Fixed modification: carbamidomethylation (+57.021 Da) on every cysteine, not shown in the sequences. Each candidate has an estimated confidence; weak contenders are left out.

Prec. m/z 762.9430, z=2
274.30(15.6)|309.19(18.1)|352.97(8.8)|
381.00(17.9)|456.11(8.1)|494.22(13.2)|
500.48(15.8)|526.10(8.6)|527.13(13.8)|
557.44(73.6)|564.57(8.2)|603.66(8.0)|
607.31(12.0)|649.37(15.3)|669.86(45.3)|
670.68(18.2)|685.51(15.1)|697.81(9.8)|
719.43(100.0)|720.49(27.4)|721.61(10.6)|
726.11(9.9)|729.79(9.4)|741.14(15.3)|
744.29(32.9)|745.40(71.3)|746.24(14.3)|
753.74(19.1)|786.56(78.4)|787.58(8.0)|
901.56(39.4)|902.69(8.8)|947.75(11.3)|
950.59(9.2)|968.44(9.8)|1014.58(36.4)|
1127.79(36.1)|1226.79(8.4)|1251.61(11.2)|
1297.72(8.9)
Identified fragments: {"274.30": "y2", "500.48": "y4", "557.44": "y5", "685.51": "y6", "786.56": "y7", "901.56": "y8", "1014.58": "y9", "1127.79": "y10", "564.57": "y10 2+", "1226.79": "y11", "1297.72": "y12", "950.59": "b9-H2O", "787.58": "y7 M+1", "902.69": "y8 M+1"}
Best hit: QVAVLLDTKGPEVR
Conf.: 0.99
Close rivals: none
Modifications: none
Monoisotopic mass: 1523.8671 Da
Explained intensity: 40%
Bond coverage: 10 of 13
Measured neutral mass: 1523.871 Da

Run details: Experimental condition: organism: Thraustochytrium sp; strain: ATCC 26185; material: cells; treatment: NaCl 0 g/L. For digestion, trypsin was used. Fragmentation method: CID. Low-resolution MS/MS; allow 0.5 m/z on fragment masses.